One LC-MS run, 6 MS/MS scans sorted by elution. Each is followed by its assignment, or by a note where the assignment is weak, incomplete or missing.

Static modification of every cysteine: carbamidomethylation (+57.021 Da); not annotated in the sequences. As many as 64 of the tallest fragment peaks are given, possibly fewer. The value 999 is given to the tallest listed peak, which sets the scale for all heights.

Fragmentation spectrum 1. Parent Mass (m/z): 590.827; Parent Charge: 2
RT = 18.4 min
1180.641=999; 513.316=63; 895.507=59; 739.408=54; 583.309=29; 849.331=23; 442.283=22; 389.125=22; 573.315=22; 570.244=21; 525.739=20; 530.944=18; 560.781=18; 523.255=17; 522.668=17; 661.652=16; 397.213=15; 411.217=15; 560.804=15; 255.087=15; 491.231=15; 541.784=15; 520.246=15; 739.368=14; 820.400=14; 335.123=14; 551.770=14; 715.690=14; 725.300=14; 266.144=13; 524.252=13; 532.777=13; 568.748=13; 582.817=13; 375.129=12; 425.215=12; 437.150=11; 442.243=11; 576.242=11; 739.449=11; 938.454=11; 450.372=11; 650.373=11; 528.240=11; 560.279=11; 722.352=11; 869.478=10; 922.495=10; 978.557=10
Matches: {"GLDRPEAPAVR": "very likely, 90%"}
Matched intensity: 68%
Protein's organism: Caulobacter vibrioides
Observed mass: 1179.639 Da
Labelled peaks:
  425.215 b4-NH3
  442.243 b4
  442.283 y4
  513.316 y5
  722.352 b7-NH3
  739.368 b7
  739.408 y7
  895.507 y8
  1180.641 precursor

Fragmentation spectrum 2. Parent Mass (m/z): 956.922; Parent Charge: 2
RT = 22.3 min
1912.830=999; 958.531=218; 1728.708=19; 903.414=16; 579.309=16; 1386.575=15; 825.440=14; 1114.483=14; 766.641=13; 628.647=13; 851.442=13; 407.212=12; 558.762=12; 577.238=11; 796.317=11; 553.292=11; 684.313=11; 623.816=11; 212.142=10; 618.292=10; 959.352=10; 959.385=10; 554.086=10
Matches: {"GKADGVGVDDEAGGYDMTR": "toss-up, 60%"}
Observed mass: 1911.829 Da
Labelled peaks:
  407.212 y3
  1114.483 b12
  1912.830 precursor

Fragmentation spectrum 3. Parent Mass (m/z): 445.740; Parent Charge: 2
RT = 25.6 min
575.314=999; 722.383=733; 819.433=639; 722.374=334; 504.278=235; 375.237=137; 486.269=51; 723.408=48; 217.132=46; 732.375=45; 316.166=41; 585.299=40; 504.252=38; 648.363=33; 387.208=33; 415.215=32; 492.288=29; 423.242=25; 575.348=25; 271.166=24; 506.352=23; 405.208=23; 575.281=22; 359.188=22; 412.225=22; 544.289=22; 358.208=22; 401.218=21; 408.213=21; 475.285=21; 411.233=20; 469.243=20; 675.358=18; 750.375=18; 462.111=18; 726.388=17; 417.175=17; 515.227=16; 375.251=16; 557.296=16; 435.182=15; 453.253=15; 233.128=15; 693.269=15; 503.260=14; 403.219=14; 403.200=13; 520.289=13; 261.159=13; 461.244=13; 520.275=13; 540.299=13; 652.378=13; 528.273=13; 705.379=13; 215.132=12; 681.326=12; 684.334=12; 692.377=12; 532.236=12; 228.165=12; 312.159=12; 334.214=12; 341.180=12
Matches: {"APFAESLR": "near certain, 99%"}
Matched intensity: 67%
Protein's organism: Caulobacter vibrioides
Observed mass: 889.465 Da
Labelled peaks:
  316.166 b3
  358.208 y3-NH3
  375.237 y3
  401.218 y7-H2O++
  486.269 y4-H2O
  504.278 y4
  532.236 int PFAES
  575.314 y5
  722.383 y6
  819.433 y7

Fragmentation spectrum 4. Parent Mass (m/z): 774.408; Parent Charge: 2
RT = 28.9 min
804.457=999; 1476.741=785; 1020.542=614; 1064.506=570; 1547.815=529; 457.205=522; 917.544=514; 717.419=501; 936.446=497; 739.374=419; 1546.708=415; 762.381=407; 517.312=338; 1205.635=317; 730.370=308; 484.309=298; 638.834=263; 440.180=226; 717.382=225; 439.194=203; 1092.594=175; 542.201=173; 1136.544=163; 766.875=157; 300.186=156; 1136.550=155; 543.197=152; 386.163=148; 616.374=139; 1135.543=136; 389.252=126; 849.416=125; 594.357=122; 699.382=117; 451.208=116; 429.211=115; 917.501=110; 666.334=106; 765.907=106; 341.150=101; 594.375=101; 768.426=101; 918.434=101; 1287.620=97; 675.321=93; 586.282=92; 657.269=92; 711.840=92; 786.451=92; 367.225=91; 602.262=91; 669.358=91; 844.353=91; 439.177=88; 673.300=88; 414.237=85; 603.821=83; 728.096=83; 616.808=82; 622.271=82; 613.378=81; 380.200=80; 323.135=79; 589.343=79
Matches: {"VVTLAQSSPTLEM[Oxidation]R": "very likely, 90%"}
Matched intensity: 25%
Protein's organism: Caulobacter vibrioides
Observed mass: 1546.801 Da
Labelled peaks:
  414.237 int TLAQ
  484.309 b5
  594.357 b6-H2O
  666.334 y12-H2O++
  762.381 y6
  768.426 b8-H2O
  849.416 y7
  918.434 y8-H2O
  936.446 y8
  1064.506 y9
  1135.543 y10
  1136.544 y10 iso1
  1136.550 y10 iso1
  1547.815 precursor

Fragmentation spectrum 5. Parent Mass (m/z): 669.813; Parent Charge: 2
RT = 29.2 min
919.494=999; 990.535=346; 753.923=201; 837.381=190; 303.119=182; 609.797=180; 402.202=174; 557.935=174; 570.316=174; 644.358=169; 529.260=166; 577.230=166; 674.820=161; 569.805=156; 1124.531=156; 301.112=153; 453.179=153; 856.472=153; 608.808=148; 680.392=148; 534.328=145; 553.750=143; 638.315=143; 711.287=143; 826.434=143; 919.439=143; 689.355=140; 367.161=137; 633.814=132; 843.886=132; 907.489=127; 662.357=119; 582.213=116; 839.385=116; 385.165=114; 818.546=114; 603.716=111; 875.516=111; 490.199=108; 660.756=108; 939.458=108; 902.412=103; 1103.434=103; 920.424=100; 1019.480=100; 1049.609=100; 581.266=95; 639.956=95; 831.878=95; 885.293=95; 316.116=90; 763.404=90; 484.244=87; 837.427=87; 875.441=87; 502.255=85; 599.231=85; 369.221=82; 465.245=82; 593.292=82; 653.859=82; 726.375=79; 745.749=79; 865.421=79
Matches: {"VDTVSAFEDEAR": "toss-up, 60%"}
Observed mass: 1337.611 Da
Labelled peaks:
  484.244 b5-H2O
  502.255 b5
  553.750 y10-H2O++
  837.381 y7
  1124.531 y10

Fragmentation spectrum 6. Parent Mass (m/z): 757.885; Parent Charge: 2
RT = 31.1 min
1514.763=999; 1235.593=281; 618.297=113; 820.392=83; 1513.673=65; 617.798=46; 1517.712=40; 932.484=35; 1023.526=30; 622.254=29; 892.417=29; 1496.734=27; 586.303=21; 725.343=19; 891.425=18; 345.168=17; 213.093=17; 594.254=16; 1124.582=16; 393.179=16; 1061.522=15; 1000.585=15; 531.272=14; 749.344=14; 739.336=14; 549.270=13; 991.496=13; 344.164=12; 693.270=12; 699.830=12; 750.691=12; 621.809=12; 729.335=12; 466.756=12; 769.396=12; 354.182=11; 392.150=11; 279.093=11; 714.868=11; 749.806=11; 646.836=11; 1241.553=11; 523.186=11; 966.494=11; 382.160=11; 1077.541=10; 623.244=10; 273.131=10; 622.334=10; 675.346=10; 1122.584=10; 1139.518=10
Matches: {"RDPGQLGLEGVMDK": "toss-up, 60%"}
Observed mass: 1513.755 Da
Labelled peaks:
  354.182 b7-NH3++
  393.179 y3
  549.270 y5
  966.494 b9
  1023.526 b10
  1122.584 b11
  1514.763 precursor
Probably co-isolated: DYPM[Oxidation]VAPNYAEAR (2+, m/z 756.84): b4 523.186, b5 622.254, y7 820.392, y8 891.425

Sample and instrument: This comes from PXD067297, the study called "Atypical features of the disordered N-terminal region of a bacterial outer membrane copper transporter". Origin (species): Caulobacter vibrioides NA1000. The sample: strain: NA1000; medium: PYE. The digest was prepared with trypsin. Spectra from timsTOF Pro.